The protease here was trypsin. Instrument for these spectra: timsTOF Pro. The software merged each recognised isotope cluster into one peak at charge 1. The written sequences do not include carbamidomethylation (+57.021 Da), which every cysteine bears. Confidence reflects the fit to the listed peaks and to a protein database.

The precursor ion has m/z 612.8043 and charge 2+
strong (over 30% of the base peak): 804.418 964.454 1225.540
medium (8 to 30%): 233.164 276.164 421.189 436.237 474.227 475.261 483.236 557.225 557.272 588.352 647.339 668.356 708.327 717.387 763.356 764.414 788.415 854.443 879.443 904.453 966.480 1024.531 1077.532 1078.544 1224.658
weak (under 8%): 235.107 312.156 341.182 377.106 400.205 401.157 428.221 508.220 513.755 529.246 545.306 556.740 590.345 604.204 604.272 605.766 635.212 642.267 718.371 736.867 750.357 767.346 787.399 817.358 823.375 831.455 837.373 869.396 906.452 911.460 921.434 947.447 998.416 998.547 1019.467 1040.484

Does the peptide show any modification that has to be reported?
No modification to report.

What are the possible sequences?
FLCSELQATR
Confidence: 0.99
Also possible: none close

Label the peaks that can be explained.
233.164	a2
276.164	y2
421.189	b3
475.261	y4
508.220	b4
717.387	y6
787.399	y7-NH3
804.418	y7
964.454	y8
1077.532	y9

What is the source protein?
Protein FAM98C (FAM98C, Q17RN3), residues 118 to 127.